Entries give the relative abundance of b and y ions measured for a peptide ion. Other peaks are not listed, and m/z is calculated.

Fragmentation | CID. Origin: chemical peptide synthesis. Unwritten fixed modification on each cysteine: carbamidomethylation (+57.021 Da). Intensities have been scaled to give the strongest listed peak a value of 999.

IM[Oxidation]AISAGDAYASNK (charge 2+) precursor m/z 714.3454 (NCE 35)
261.127 = 170 (b2)
332.164 = 290 (b3)
348.188 = 50 (y3)
419.225 = 140 (y4)
445.248 = 240 (b4)
532.280 = 50 (b5)
582.288 = 80 (y5)
603.317 = 140 (b6)
653.325 = 80 (y6)
657.803 = 90 (y13++)
660.339 = 20 (b7)
768.352 = 70 (y7)
775.365 = 40 (b8)
825.374 = 430 (y8)
846.403 = 40 (b9)
896.411 = 270 (y9)
983.443 = 999 (y10)
1009.466 = 70 (b10)
1080.503 = 60 (b11)
1096.527 = 220 (y11)
1167.564 = 619 (y12)
1281.578 = 20 (b13)

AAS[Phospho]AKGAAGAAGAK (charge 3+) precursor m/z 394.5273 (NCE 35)
143.081 = 120 (b2)
147.113 = 20 (y1)
173.608 = 20 (y4++)
209.126 = 30 (y5++)
237.637 = 80 (y6++)
255.110 = 20 (b5++)
273.156 = 140 (y7++)
275.171 = 140 (y3)
283.620 = 50 (b6++)
308.674 = 10 (y8++)
310.080 = 40 (b3)
319.139 = 60 (b7++)
337.185 = 10 (y9++)
346.208 = 310 (y4)
354.657 = 110 (b8++)
383.168 = 30 (b9++)
401.233 = 30 (y10++)
417.246 = 110 (y5)
418.687 = 110 (b10++)
436.751 = 190 (y11++)
454.205 = 30 (b11++)
474.267 = 410 (y6)
482.716 = 10 (b12++)
509.212 = 20 (b5)
520.250 = 999 (y12++)
545.304 = 120 (y7)
555.769 = 140 (y13++)
566.233 = 20 (b6)
637.271 = 90 (b7)
673.363 = 40 (y9)
708.308 = 50 (b8)
765.329 = 30 (b9)
836.366 = 20 (b10)

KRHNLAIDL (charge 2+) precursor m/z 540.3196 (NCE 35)
247.129 = 60 (y2)
268.656 = 10 (b4++)
285.203 = 30 (b2)
325.198 = 20 (b5++)
360.213 = 130 (y3)
417.259 = 739 (b7++)
422.262 = 20 (b3)
431.250 = 20 (y4)
474.772 = 999 (b8++)
476.272 = 10 (y8++)
649.389 = 100 (b5)
720.426 = 140 (b6)
795.436 = 30 (y7)
833.510 = 70 (b7)
951.537 = 20 (y8)

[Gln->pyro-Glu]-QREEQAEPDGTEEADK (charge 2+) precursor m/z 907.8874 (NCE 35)
262.140 = 10 (y2)
268.140 = 10 (b2)
333.177 = 50 (y3)
397.183 = 20 (b3)
462.219 = 60 (y4)
526.226 = 90 (b4)
591.262 = 30 (y5)
654.284 = 80 (b5)
692.310 = 20 (y6)
725.321 = 160 (b6)
749.331 = 599 (y7)
854.364 = 999 (b7)
864.358 = 30 (y8)
951.417 = 20 (b8)
961.411 = 619 (y9)
1066.444 = 789 (b9)
1090.453 = 40 (y10)
1123.465 = 30 (b10)
1161.491 = 50 (y11)
1224.513 = 40 (b11)
1289.549 = 20 (y12)
1353.555 = 100 (b12)
1418.592 = 10 (y13)
1482.598 = 120 (b13)
1553.635 = 80 (b14)
1668.662 = 160 (b15)

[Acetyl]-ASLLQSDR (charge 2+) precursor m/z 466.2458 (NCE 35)
175.119 = 80 (y1)
201.087 = 40 (b2)
290.146 = 160 (y2)
309.664 = 10 (y5++)
314.171 = 410 (b3)
366.206 = 100 (y6++)
377.178 = 470 (y3)
409.722 = 390 (y7++)
427.255 = 999 (b4)
505.237 = 979 (y4)
555.314 = 190 (b5)
618.321 = 569 (y5)
642.346 = 180 (b6)
731.405 = 60 (y6)
757.373 = 40 (b7)
818.437 = 20 (y7)

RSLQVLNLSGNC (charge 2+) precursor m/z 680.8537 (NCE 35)
293.091 = 30 (y2)
349.221 = 60 (b6++)
350.113 = 140 (y3)
357.224 = 20 (b3)
437.145 = 370 (y4)
462.785 = 70 (b8++)
485.283 = 270 (b4)
506.301 = 60 (b9++)
534.812 = 40 (b10++)
550.229 = 350 (y5)
584.352 = 639 (b5)
591.833 = 280 (b11++)
664.272 = 759 (y6)
697.436 = 999 (b6)
777.356 = 280 (y7)
811.478 = 250 (b7)
876.424 = 180 (y8)
924.562 = 659 (b8)
1004.483 = 70 (y9)
1011.595 = 330 (b9)
1068.616 = 100 (b10)
1117.567 = 20 (y10)
1182.659 = 170 (b11)
1204.599 = 30 (y11)

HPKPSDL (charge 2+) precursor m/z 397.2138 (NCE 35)
132.102 = 20 (y1)
235.119 = 120 (b2)
247.129 = 30 (y2)
328.684 = 190 (y6++)
331.666 = 350 (b6++)
363.214 = 10 (b3)
431.214 = 140 (y4)
547.299 = 30 (b5)
559.309 = 70 (y5)
656.361 = 999 (y6)
662.326 = 40 (b6)